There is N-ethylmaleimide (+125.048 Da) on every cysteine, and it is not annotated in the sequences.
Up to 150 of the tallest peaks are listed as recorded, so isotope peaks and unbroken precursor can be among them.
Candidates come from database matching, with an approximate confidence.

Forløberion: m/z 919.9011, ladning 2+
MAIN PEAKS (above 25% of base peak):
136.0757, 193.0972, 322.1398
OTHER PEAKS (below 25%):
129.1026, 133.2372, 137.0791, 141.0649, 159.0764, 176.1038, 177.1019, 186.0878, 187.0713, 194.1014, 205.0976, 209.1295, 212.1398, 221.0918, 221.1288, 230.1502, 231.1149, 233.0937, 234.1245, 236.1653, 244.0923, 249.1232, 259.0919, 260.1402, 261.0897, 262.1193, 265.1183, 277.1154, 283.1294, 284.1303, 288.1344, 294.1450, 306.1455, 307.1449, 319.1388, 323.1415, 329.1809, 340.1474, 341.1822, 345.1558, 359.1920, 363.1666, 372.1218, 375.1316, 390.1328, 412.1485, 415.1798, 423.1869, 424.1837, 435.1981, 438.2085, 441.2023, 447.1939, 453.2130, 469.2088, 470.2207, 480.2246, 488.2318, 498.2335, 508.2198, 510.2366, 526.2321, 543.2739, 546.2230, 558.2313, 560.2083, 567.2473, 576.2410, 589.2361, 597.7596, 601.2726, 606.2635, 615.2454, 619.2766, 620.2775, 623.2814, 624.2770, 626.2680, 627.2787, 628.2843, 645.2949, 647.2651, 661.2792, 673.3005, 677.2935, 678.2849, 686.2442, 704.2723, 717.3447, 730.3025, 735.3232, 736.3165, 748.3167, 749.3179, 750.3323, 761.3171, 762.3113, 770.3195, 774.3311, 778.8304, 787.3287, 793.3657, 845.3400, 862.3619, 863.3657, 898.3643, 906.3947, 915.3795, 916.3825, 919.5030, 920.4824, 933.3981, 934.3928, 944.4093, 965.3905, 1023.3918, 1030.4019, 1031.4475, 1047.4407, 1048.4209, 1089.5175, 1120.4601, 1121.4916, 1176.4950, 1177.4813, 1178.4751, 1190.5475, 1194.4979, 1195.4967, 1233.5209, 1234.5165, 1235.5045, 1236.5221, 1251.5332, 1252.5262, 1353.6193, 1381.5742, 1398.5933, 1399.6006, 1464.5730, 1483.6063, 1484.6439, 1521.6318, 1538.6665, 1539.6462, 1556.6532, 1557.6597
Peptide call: TKEEMENANFGFTGYT, almost certain, 98%
Modifications: none; Calculated mass: 1837.7829 Da; Precursor error: +2.6 ppm; Intensity explained: 72%; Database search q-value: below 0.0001; Stretches of unproven order: T1-K2, Y15-T16
Peak assignments: 136.08 = immonium Y; 137.08 = immonium Y M+1; 141.06 = internal-TG-H2O; 159.08 = internal-TG; 177.10 = internal-FG-CO; 186.09 = internal-NA; 193.10 = internal-GY-CO; 194.10 = internal-GY-CO M+1; 205.10 = internal-FG; 212.14 = b2-H2O; 221.09 = internal-GY; 221.13 = internal-FT-CO; 230.15 = b2; 231.11 = internal-FT-H2O; 233.09 = internal-EM-CO; 234.12 = internal-NF-CO; 244.09 = internal-EN; 249.12 = internal-FT; 259.09 = internal-EE; 261.09 = internal-EM; 262.12 = internal-NF; 265.12 = y2-H2O; 283.13 = y2; 284.13 = y2 M+1; 288.13 = internal-GFT-H2O; 306.15 = internal-GFT; 319.14 = internal-NFG; 322.14 = y3-H2O; 323.14 = y3-H2O M+1; 340.15 = y3; 341.18 = b3-H2O; 359.19 = b3; 363.17 = internal-GFTG; 372.12 = internal-EEM-H2O; 375.13 = internal-MEN; 390.13 = internal-EEM; 423.19 = y4-H2O; 441.20 = y4; 453.21 = internal-FGFT; 469.21 = internal-FTGY; 470.22 = b4-H2O; 488.23 = b4; 589.24 = b10-NH3^2; 597.76 = b10^2; 601.27 = b5-H2O; 619.28 = b5; 620.28 = b5 M+1; 626.27 = b11^2; 627.28 = y6-H2O; 628.28 = y6-H2O M+1; 645.29 = y6; 730.30 = b6-H2O; 748.32 = b6; 749.32 = b6 M+1; 750.33 = b13^2; 770.32 = b14-NH3^2; 778.83 = b14^2; 845.34 = b7-NH3; 862.36 = b7; 863.37 = b7 M+1; 906.39 = y8; 915.38 = b8-H2O; 916.38 = b8-H2O M+1; 933.40 = b8; 1030.40 = b9-NH3; 1047.44 = b9; 1176.50 = b10-H2O; 1177.48 = b10-NH3; 1178.48 = b10-NH3 M+1; 1194.50 = b10; 1195.50 = b10 M+1; 1233.52 = b11-H2O; 1234.52 = b11-NH3; 1251.53 = b11; 1252.53 = b11 M+1; 1381.57 = b12-NH3; 1398.59 = b12; 1399.60 = b12 M+1; 1538.67 = b14-H2O; 1539.65 = b14-NH3; 1556.65 = b14; 1557.66 = b14 M+1

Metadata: This one is from Rattus norvegicus. Mitochondria isolated from perfused hearts; proteins briefly run into SDS-PAGE, single band excised, trypsin digested; label-free LC-MS/MS on Q Exactive HF. Sample conditions: material: cardiac mitochondria; treatment: ex vivo ischemia-reperfusion; medium: hyperglycemic Krebs-Henseleit buffer. Protease for the digest: trypsin. The experiment used Q Exactive HF as its mass spectrometer.